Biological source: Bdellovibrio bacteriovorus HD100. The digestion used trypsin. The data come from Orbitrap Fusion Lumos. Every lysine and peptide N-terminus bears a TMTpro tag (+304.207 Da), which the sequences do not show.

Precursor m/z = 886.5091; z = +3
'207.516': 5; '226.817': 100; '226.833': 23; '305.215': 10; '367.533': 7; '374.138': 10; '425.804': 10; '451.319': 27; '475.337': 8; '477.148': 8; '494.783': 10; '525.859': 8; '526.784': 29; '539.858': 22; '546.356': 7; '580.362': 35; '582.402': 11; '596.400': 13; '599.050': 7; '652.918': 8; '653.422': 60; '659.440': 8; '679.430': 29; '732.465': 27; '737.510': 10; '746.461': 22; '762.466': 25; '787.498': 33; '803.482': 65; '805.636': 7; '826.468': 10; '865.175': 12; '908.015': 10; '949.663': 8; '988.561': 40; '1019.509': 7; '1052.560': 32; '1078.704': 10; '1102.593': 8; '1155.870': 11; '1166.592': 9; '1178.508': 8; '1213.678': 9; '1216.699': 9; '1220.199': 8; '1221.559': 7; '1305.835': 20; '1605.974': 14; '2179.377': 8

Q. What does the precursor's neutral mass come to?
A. Using (m/z − 1.00728) × 3, the mass is 2656.505 Da.

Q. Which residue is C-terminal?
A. That is lysine (K).

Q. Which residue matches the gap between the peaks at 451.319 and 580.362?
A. The step is 129.043; glutamate (E) has residue mass 129.043 and matches it.

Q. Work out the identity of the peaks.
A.
mz,ion
451.32,y1
580.36,y2
679.43,y3
826.47,y4
1052.56,y6
526.78,y6^2
1166.59,y7
737.51,b1
425.80,b2^2
949.66,b3
475.34,b3^2
1078.70,b4
539.86,b4^2
596.40,b5^2
1305.84,b6
653.42,b6^2
746.46,b7^2
803.48,b8^2
762.47,y4-64
988.56,y6-64
494.78,y6-64^2
908.02,b10-17^2
865.18,prec-64^3
374.14,internal PEM[Oxidation]
305.22,tag ion

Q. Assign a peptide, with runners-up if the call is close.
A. KIVELNWNPEM[Oxidation]VEK 0.99